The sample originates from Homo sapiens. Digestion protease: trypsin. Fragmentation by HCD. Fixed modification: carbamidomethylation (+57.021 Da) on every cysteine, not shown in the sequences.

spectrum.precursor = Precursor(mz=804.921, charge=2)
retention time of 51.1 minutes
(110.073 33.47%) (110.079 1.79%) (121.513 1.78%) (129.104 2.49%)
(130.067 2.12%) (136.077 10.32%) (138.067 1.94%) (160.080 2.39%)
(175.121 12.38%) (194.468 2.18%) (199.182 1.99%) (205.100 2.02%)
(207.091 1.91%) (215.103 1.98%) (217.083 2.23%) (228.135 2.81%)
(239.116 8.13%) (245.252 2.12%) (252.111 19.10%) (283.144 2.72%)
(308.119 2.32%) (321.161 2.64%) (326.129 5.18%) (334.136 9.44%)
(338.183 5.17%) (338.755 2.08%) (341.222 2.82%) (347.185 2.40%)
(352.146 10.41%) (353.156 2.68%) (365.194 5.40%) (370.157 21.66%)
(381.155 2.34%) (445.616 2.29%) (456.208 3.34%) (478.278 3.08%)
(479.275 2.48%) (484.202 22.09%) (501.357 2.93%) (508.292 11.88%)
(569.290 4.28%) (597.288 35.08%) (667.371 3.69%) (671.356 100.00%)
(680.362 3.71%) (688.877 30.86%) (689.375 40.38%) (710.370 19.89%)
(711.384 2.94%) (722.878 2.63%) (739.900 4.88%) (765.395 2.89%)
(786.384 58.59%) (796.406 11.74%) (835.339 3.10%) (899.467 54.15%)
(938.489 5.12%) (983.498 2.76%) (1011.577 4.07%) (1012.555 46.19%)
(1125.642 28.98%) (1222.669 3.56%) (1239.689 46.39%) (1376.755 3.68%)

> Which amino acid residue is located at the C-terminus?
Arginine (R).

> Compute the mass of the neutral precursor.
Result 1607.827 Da; calc: (m/z − 1.00728) × 2.

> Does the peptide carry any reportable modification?
Yes, the following: deamidation on N8.

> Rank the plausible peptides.
  MTHNLLLN[Deamidated]YGLYR, probability 0.99

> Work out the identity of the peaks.
immonium H = 110.073, immonium Y = 136.077, y1 = 175.121, a2 = 205.100, int(NL) = 228.135, int(TH) = 239.116, int(HN) = 252.111, y2-NH3 = 321.161, y2 = 338.183, int(NLL) = 341.222, b3-H2O = 352.146, int(HNL) = 365.194, b3 = 370.157, a4 = 456.208, int(HNLL) = 478.278, b4 = 484.202, y4 = 508.292, a5 = 569.290, b5 = 597.288, y5 = 671.356, y11-NH3 2+ = 680.362, y11 2+ = 688.877, y11 2+ isotope = 689.375, b6 = 710.370, y6 = 786.384, parent-NH3 2+ = 796.406, y7 = 899.467, b8 = 938.489, y8 = 1012.555, y9 = 1125.642, y10-NH3 = 1222.669, y10 = 1239.689, y11 = 1376.755

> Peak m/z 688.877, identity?
m/z 688.877 is assigned as y11 2+, that is, the last 11 residues (HNLLLNYGLYR), charge 2+.

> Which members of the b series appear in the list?
b3, b4, b5, b6 and b8.